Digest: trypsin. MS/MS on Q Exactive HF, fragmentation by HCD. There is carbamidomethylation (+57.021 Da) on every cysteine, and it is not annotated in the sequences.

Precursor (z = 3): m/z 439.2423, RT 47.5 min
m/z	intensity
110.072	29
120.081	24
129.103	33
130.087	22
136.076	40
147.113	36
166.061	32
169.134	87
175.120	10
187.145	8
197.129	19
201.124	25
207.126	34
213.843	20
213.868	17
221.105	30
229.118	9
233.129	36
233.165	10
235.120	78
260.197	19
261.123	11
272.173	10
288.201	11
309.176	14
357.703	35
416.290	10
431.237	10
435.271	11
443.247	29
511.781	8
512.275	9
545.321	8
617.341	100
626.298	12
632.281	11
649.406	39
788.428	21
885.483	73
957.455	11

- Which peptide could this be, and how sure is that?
  PVPHPGWEGVLK
Conf.: 99%
Alternative assignments: none in contention

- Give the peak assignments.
  immonium H: 110.072
y1-18: 129.103
y1-17: 130.087
y1: 147.113
a2: 169.134
b2: 197.129
y2: 260.197
y4: 416.290
b4: 431.237
y8^2: 443.247
y9^2: 511.781
y5: 545.321
y7: 788.428
y8: 885.483
b9: 957.455

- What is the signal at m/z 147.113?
  m/z 147.113 corresponds to y1, i.e. the last residue (K), charge 1+.

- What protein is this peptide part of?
  Carboxylic ester hydrolase (cel.2, A0AB12XWH9), residues 64 to 75.

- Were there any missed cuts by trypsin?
  None.

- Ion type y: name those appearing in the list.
  y1, y2, y4, y5, y7, y8 and y9.